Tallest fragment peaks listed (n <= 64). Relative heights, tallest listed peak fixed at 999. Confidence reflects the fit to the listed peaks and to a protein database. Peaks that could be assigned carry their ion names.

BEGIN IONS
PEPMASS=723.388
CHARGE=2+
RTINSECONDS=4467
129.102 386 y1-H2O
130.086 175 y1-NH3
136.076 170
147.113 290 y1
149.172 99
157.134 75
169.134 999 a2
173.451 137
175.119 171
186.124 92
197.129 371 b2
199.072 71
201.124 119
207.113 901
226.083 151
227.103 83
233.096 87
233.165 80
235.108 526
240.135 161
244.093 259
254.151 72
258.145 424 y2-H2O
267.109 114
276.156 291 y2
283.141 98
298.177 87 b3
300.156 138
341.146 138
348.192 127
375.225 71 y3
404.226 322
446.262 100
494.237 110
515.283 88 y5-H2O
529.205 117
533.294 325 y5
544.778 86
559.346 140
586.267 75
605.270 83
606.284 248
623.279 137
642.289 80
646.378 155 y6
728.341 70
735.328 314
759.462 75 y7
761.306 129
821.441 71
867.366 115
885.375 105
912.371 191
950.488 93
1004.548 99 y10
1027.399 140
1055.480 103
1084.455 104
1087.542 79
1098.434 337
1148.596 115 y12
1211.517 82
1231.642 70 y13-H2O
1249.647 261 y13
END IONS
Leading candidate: PVTGSGGMLIGTVEK
Est. probability: 99%
Modifications: none
Chemical formula: C62H108N16O21S
Share of listed intensity explained: 37%
Bonds covered: 9 of 14
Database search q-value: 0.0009
Peptide ends: one end was not made by the enzyme

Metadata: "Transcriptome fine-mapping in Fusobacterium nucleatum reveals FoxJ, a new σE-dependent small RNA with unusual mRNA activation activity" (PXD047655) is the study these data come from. The origin of the sample is Fusobacterium nucleatum subsp. nucleatum ATCC 23726. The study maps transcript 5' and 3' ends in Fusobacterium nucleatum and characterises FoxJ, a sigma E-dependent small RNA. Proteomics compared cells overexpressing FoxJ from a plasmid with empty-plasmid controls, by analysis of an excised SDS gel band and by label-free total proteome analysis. The sample: strain: ATCC 23726; material: cells; genome: NZ_CP028109.1. Enzyme used for proteolysis: trypsin. Mass spectrometer: Orbitrap Fusion. Fragmentation method: HCD.